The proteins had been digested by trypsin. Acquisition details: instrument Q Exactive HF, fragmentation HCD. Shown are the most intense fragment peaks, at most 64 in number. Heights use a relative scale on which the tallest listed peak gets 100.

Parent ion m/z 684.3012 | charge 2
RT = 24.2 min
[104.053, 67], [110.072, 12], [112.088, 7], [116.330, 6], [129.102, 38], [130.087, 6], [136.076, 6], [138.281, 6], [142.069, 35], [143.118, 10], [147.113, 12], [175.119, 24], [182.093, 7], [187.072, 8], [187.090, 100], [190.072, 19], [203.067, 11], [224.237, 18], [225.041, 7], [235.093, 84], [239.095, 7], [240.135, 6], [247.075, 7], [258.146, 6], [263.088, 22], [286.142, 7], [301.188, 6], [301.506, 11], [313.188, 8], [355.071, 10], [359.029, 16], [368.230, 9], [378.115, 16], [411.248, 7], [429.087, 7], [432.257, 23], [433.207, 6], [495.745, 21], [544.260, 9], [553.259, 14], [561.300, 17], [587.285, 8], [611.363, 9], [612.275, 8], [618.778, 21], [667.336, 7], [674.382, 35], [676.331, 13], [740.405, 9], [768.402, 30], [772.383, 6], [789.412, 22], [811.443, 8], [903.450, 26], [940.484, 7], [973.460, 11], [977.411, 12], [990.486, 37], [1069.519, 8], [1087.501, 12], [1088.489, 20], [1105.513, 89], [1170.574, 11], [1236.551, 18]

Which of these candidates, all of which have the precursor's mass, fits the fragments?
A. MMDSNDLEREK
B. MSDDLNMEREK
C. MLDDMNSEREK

A
Count of matched b and y ions: 14 for A, 5 for B and 5 for C.

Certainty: very high
Peaks accounted for: 147.113 y1+, 432.257 y3+, 561.300 y4+, 674.382 y5+, 789.412 y6+, 903.450 y7+, 990.486 y8+, 495.745 y8++, 1105.513 y9+, 553.259 y9++, 1236.551 y10+, 618.778 y10++, 263.088 b2+, 378.115 b3+, 129.102 y1-H2O+, 130.087 y1-NH3+, 258.146 y2-H2O+, 772.383 y6-NH3+, 973.460 y8-NH3+, 1087.501 y9-H2O+, 1088.489 y9-NH3+, 544.260 y9-H2O++, 235.093 a2+, 203.067 int(DS), 247.075 int(MD), 104.053 imm. M, 112.088 imm. R-NH3